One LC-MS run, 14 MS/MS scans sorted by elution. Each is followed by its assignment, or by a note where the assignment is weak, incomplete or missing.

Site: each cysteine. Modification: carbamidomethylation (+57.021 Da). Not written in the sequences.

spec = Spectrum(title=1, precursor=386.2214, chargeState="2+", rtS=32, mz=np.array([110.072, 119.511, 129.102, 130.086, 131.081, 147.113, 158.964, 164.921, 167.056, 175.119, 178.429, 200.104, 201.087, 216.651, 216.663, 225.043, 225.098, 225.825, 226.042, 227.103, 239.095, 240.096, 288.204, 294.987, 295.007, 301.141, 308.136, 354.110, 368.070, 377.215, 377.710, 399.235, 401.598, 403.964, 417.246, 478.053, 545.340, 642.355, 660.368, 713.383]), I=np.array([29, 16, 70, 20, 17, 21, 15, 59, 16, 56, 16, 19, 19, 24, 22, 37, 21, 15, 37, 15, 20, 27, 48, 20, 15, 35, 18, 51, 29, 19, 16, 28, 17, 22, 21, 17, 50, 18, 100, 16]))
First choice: unidentified

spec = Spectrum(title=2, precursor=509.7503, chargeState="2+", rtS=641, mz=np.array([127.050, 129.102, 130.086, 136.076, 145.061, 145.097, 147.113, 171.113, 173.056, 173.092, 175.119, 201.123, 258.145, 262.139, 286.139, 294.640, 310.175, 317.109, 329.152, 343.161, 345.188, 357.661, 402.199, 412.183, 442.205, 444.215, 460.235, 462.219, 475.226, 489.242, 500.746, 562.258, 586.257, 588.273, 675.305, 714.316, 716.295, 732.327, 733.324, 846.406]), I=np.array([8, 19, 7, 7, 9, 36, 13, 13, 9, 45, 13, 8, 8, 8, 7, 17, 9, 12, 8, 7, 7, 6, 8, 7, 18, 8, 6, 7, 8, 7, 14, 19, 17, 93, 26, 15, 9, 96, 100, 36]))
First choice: TALGNGSNER, probability 85%
Molecular formula: C39H67N15O17
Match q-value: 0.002
Explained peaks:
ion	m/z
y7	733.324
b2	173.092
y8	846.406
a2	145.097
y5	562.258
prec-H2O^2	500.746
y1	175.119
y7-NH3	716.295

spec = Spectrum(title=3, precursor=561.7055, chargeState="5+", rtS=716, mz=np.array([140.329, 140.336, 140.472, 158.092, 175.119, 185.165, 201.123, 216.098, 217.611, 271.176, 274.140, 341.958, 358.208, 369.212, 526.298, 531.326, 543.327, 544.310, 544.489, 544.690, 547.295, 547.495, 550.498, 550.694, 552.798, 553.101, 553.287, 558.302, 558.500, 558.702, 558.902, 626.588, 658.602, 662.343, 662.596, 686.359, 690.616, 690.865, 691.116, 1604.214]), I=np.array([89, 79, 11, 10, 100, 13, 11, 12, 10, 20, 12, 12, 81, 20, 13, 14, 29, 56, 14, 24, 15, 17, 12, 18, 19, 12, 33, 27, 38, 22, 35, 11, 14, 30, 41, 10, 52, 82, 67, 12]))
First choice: no reliable match

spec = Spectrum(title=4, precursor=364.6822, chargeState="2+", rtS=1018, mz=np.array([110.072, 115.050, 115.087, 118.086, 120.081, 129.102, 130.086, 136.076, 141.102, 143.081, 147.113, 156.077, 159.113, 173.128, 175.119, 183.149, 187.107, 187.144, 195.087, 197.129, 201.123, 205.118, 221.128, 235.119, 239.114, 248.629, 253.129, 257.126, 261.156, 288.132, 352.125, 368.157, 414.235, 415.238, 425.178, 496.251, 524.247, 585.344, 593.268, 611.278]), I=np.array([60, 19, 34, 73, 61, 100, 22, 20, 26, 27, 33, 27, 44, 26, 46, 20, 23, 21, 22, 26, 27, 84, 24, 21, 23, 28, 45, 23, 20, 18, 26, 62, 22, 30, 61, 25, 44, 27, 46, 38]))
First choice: TEHGVSV, probability 60%
Explained peaks:
ion	m/z
y2	205.118
y1	118.086
b3	368.157
b4	425.178
H immonium	110.072
b6-H2O	593.268
b5	524.247
b6	611.278
a5	496.251
y2-H2O	187.107

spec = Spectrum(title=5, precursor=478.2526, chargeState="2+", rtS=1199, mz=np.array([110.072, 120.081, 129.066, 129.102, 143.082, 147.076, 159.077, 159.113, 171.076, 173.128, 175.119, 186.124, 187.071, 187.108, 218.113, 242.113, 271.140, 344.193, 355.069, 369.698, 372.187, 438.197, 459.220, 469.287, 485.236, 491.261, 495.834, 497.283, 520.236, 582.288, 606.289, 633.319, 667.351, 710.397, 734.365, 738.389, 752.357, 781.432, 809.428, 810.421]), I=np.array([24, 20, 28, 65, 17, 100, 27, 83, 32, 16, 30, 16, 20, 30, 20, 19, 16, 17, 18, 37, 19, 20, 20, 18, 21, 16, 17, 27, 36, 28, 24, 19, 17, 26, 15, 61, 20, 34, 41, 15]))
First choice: unknown

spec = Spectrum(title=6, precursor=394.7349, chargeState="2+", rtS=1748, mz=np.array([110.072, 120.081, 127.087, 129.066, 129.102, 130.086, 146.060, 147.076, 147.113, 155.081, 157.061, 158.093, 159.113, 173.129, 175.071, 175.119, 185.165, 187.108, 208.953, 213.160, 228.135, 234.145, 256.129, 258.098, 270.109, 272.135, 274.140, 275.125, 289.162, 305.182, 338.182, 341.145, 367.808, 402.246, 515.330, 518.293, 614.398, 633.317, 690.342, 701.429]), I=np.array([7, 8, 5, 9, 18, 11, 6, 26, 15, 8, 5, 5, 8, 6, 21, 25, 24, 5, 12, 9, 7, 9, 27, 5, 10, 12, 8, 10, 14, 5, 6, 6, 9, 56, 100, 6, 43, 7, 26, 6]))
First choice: SSVLLNR, probability 95%
Molecular formula: C33H61N11O11
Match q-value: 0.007
Explained peaks:
ion	m/z
y4	515.330
y3	402.246
y5	614.398
b3-H2O	256.129
a2	147.076
y1	175.119
int. VL-CO	185.165
b2	175.071
y2	289.162
y2-NH3	272.135
int. VL	213.160
int. SV-CO	159.113
b3	274.140
int. LN	228.135
y6	701.429
y1-NH3	158.093
int. SV	187.108
b2-H2O	157.061

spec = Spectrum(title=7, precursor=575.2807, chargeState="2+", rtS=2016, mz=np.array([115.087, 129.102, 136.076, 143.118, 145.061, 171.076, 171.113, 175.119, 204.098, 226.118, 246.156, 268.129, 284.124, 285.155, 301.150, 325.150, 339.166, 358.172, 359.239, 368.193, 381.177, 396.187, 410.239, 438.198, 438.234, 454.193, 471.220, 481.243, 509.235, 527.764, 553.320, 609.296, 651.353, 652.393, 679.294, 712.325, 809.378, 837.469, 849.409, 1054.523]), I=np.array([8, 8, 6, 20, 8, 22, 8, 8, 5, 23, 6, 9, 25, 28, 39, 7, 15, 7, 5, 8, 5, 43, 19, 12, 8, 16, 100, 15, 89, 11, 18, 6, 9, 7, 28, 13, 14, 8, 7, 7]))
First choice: unidentified

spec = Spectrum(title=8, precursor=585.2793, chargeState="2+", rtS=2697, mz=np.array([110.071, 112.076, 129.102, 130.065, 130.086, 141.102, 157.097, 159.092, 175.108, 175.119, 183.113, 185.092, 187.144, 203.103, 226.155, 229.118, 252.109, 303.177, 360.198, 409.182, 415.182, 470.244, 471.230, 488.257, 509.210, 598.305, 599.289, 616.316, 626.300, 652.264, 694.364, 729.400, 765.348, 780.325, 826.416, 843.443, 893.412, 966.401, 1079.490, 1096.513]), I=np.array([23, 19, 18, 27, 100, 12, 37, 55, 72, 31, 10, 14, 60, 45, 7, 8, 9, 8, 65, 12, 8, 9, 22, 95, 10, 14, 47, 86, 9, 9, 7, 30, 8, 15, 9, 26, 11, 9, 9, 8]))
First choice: unassigned

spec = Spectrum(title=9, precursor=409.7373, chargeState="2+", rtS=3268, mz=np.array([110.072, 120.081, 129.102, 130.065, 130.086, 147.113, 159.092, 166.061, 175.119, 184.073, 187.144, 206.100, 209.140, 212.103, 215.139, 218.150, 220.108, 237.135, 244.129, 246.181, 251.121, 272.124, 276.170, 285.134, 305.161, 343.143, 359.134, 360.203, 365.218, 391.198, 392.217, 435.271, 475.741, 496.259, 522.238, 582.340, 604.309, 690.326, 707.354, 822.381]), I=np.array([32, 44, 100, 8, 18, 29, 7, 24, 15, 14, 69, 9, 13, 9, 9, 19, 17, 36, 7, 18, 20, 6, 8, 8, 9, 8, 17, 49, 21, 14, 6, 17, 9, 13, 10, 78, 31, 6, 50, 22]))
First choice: not identified
Seems to contain ions of: MFKDPNMFAK (3+, m/z 410.20): y1 147.113, y2 218.150, y3 365.218, y4 496.259, b4 522.238, y6 707.354, y7 822.381

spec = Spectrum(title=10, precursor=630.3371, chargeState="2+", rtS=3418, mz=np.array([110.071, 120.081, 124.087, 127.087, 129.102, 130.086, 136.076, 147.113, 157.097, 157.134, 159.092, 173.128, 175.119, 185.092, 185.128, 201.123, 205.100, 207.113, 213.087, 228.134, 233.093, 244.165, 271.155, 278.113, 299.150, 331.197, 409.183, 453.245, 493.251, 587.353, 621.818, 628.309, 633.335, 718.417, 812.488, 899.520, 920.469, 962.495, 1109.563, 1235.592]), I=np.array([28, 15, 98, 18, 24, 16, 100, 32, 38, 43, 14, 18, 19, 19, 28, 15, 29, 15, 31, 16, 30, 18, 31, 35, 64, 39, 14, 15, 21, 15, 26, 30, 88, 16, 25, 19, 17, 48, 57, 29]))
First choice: TMQSPAISIPSK, probability 85%
Molecular formula: C54H94N14O18S
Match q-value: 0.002
Explained peaks:
ion	m/z
y3	331.197
y1	147.113
b2	233.093
a2	205.100
prec-NH3^2	621.818
y8	812.488
y1-H2O	129.102
y9	899.520
y1-NH3	130.086

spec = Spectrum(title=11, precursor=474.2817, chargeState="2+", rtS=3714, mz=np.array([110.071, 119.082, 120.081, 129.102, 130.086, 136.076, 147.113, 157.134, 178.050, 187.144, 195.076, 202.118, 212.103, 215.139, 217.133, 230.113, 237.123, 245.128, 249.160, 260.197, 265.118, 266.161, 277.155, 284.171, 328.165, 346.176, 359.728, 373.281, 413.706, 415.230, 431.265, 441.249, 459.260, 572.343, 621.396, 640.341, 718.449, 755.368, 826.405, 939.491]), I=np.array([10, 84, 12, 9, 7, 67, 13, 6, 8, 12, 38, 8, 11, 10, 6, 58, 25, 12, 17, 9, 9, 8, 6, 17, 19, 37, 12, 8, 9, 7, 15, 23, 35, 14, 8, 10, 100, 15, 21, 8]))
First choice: TQPFTIIK, probability 85%
Molecular formula: C45H74N10O12
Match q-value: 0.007
Explained peaks:
ion	m/z
y6	718.449
b2	230.113
int. PFT	346.176
int. PFTI	459.260
int. PFT-H2O	328.165
int. PFTII	572.343
y1	147.113
F immonium	120.081
y6^2	359.728
b2-H2O	212.103
y1-H2O	129.102
y2	260.197
a2	202.118
y3	373.281
y5	621.396
y1-NH3	130.086

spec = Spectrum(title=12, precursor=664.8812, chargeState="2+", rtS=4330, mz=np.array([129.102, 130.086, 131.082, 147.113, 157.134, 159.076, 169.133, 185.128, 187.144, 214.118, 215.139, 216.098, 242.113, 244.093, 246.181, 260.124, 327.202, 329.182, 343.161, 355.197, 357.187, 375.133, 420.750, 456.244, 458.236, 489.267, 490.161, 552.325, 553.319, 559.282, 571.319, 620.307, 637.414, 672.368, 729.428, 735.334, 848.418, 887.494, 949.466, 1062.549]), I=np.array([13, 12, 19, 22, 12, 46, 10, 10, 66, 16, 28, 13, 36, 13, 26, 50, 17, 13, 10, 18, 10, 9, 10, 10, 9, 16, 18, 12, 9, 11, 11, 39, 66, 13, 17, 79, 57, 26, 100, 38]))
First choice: TLNISAPTALTAR, probability 55%
Explained peaks:
ion	m/z
a2	187.144
b2	215.139
y9	887.494
y7	729.428
b3	329.182

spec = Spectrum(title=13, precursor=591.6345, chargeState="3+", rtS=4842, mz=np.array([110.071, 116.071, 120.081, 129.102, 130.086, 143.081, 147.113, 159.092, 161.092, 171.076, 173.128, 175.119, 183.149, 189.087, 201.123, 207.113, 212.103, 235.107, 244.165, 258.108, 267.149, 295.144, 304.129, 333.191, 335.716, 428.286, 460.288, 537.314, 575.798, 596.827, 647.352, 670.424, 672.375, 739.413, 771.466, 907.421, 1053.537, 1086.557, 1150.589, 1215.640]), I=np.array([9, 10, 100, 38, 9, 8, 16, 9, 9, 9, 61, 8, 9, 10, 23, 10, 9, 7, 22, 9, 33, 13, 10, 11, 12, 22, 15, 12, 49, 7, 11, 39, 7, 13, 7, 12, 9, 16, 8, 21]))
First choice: STSFSLPPSDYPHLPK, probability 90%
Molecular formula: C82H121N19O25
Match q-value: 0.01
Explained peaks:
ion	m/z
F immonium	120.081
y10^2	575.798
y1-H2O	129.102
y2	244.165
y1	147.113
b2	189.087
a2	161.092
b3-H2O	258.108
H immonium	110.071
b2-H2O	171.076
y1-NH3	130.086
y9	1053.537
y10	1150.589

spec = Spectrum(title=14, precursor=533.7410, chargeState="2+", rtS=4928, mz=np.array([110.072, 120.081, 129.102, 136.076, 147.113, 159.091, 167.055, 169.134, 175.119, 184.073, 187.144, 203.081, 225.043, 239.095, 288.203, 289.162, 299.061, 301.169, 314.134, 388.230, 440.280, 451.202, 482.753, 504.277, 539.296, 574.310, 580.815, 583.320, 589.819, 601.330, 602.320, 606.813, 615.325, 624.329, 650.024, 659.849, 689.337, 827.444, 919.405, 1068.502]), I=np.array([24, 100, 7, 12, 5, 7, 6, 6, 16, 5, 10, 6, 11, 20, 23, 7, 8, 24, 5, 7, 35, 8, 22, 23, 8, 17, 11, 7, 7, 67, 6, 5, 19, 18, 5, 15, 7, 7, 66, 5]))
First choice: unknown

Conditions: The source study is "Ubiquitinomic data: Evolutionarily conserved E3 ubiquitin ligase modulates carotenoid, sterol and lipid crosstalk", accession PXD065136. Derived from Phaffia rhodozyma. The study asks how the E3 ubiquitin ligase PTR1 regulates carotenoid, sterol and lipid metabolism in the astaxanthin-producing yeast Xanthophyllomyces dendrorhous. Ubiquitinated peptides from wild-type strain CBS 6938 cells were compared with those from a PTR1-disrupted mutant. Conditions of this sample: strain: CBS 6938; genotype: wild type; material: cells; time: 12 h culture; extract: K-ε-GG ubiquitin remnant peptide enrichment. Enzyme used for proteolysis: trypsin. Mass spectrometer: Q Exactive HF-X. Fragmentation method: HCD.